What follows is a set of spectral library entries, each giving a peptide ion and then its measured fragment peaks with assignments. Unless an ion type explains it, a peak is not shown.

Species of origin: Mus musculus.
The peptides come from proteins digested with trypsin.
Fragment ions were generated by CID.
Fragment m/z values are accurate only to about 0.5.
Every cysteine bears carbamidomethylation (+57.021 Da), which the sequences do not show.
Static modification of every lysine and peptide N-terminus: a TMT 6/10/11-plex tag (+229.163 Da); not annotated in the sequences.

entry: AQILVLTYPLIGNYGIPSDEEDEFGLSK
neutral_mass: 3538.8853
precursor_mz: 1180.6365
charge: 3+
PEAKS
463.20 : 7 <y(2)>, 633.23 : 9 <y(4)>, 634.38 : 4 <y(4)+i>, 655.29 : 6 <b(4)>,
754.35 : 18 <b(5)>, 755.38 : 10 <b(5)+i>, 780.28 : 7 <y(5)>, 781.35 : 3 <y(5)+i>,
791.75 : 100 <y(12)^2>, 848.23 : 8 <y(13)^2>, 867.44 : 11 <b(6)>, 868.45 : 6 <b(6)+i>,
876.82 : 19 <y(14)^2>, 895.44 : 81 <b(14)^2>, 923.93 : 40 <b(15)^2>, 957.74 : 5 <y(15)^2>,
968.39 : 11 <b(7)>, 1043.61 : 11 <y(17)^2>, 1113.45 : 19 <b(8)-18>, 1114.45 : 23 <b(8)-17>,
1115.57 : 5 <b(8)-17+i>, 1131.48 : 23 <b(8)>, 1132.51 : 18 <b(8)+i>, 1205.26 : 21 <y(20)^2>,
1341.61 : 4 <b(10)>, 1342.55 : 4 <b(10)+i>, 1454.80 : 17 <b(11)>, 1455.73 : 19 <b(11)+i>,
1564.56 : 4 <y(12)-17>, 1565.47 : 3 <y(12)-17+i>, 1581.55 : 76 <y(12)>, 1582.55 : 93 <b(27)^2>,
1751.64 : 4 <y(14)>, 1788.84 : 3 <b(14)>
Est. probability: 99%

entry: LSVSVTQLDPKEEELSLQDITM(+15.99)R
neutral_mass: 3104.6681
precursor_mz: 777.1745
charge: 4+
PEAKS
423.11 : 41 <y(3)>, 529.25 : 84 <b(3)>, 530.13 : 27 <b(3)+i>, 536.11 : 25 <y(4)>,
651.12 : 87 <y(5)>, 652.13 : 23 <y(5)+i>, 715.29 : 97 <b(5)>, 716.24 : 55 <b(5)+i>,
740.14 : 25 <y(12)^2>, 892.40 : 38 <y(7)>, 943.09 : 33 <b(13)^2>, 967.45 : 46 <y(14)^2>,
979.21 : 30 <y(8)>, 1025.18 : 100 <y(15)^2>, 1064.10 : 57 <b(15)^2>, 1172.41 : 29 <b(9)>,
1173.48 : 20 <b(9)+i>
Est. probability: 99%

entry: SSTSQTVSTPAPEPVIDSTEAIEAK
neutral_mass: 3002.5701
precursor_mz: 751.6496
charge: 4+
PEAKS
376.33 : 30 <y(1)>, 377.36 : 5 <y(1)+i>, 447.30 : 29 <y(2)>, 448.30 : 5 <y(2)+i>,
460.91 : 18 <b(7)^2>, 545.98 : 68 <b(9)-18^2>, 554.93 : 9 <b(9)^2>, 576.36 : 24 <y(3)>,
577.40 : 5 <y(3)+i>, 639.06 : 10 <b(11)^2>, 689.37 : 8 <y(4)>, 690.37 : 3 <y(4)+i>,
760.73 : 21 <y(5)>, 800.37 : 2 <b(14)^2>, 804.35 : 21 <b(6)-17>, 821.23 : 2 <b(6)>,
864.87 : 27 <y(14)^2>, 920.37 : 5 <b(7)>, 921.41 : 3 <b(7)+i>, 939.70 : 9 <y(16)-18^2>,
948.87 : 100 <y(16)^2>, 1042.88 : 17 <y(18)^2>, 1108.46 : 11 <b(9)>, 1109.62 : 6 <b(9)+i>
Est. probability: 99%

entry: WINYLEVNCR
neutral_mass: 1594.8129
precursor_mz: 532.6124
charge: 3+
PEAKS
335.09 : 3 <y(2)>, 339.23 : 9 <y(5)^2>, 395.63 : 11 <y(6)^2>, 449.09 : 28 <y(3)>,
450.11 : 7 <y(3)+i>, 460.38 : 100 <b(5)^2>, 524.57 : 35 <b(6)^2>, 526.71 : 11 <prec-18^3>,
548.12 : 31 <y(4)>, 549.15 : 10 <y(4)+i>, 574.45 : 44 <b(7)^2>, 643.16 : 7 <b(3)>,
644.26 : 2 <b(3)+i>, 677.11 : 53 <y(5)>, 790.13 : 4 <y(6)>, 806.21 : 25 <b(4)>,
807.19 : 14 <b(4)+i>, 1049.28 : 4 <y(8)-18>
Est. probability: 99%